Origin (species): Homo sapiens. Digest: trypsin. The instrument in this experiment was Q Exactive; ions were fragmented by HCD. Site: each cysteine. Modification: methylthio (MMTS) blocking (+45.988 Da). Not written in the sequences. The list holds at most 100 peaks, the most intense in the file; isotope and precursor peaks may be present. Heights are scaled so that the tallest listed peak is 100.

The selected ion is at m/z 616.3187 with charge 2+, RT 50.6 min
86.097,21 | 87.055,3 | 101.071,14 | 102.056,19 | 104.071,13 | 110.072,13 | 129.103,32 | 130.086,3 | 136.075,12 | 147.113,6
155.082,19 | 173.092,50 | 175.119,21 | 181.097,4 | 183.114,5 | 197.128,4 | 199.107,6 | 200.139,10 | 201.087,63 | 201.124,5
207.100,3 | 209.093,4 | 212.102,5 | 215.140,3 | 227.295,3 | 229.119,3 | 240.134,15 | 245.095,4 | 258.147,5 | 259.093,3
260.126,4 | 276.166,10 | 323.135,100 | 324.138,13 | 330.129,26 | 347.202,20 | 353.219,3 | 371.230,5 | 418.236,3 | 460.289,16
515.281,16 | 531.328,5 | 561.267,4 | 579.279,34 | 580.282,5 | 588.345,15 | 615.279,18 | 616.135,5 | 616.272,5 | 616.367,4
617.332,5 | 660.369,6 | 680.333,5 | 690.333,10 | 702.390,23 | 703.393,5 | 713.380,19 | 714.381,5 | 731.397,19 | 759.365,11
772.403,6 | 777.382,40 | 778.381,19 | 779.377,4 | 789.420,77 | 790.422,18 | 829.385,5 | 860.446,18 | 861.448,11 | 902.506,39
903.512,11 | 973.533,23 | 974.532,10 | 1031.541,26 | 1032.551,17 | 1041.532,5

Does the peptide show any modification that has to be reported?
No reportable modification.

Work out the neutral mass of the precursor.
By the relation M = (m/z − 1.00728) × 2, M is 1230.623 Da.

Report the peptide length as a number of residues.
Its length is 11 residues.

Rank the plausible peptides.
AEELSNQLATR
Estimated confidence: confident, 99%

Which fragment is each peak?
y(7) 789.420 | b(2) 201.087 | a(2) 173.092 | y(8) 902.506 | b(3) 330.129 | y(9) 1031.541 | y(6) 702.390 | y(1) 175.119 | Imm-L/I 86.097 | y(3) 347.202 | Imm-E 102.056 | y(7) iso1 790.422 | y(9) iso1 1032.551 | y(4) 460.289 | y(5) 588.345 | Imm-Q 101.071 | y(8) iso1 903.512 | y(2) 276.166 | y(7)-NH3 772.403 | int LS 201.124 | int LS-H2O 183.114 | y(6) iso1 703.393 | Imm-N 87.055 | int EE 259.093

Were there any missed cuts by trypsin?
Zero.

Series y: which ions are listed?
y1, y2, y3, y4, y5, y6, y7, y8 and y9.

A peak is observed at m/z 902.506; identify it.
m/z 902.506, ion y(8), the last 8 residues (LSNQLATR), charge 1+.